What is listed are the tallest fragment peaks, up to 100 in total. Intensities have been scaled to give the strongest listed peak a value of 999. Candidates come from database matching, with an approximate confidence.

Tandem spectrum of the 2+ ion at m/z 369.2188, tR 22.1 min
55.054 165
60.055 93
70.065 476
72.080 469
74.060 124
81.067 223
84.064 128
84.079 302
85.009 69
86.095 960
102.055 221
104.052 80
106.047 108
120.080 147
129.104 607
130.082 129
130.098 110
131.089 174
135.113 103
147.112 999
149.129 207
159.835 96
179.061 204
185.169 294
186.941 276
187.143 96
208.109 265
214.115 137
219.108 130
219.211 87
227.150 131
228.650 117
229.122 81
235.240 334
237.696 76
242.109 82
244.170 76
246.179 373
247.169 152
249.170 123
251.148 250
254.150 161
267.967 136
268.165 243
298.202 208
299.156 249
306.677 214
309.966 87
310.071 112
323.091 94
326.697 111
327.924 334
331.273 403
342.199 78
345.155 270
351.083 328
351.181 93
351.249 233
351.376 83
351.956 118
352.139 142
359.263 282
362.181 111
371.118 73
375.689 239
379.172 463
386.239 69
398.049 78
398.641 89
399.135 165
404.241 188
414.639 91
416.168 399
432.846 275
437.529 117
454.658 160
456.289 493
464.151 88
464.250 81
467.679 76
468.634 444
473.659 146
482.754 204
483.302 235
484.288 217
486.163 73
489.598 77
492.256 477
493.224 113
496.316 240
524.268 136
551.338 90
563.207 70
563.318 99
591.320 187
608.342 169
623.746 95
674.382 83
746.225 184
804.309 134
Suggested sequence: [+27.9949]-GGVHIVK [fair, 75%]
Peak annotations: imm. V = 72.080, imm. K-NH3 = 84.079, imm. L/I = 86.095, y1 = 147.112, a3 = 214.115, b3 = 242.109, y2 = 246.179, y5(2+) = 298.202, y3 = 359.263, b4 = 379.172, b5 = 492.256, y4 = 496.316, b6 = 591.320

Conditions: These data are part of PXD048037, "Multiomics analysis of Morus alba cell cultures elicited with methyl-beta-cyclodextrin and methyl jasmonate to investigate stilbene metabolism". The biological source of the sample is Morus alba. Recorded for this sample: material: suspension culture cells; extract: total protein, phenol extraction, tryptic digest. For digestion, trypsin was used. The measurements used 6550 iFunnel Q-TOF LC/MS as the mass spectrometer and CID for fragmentation.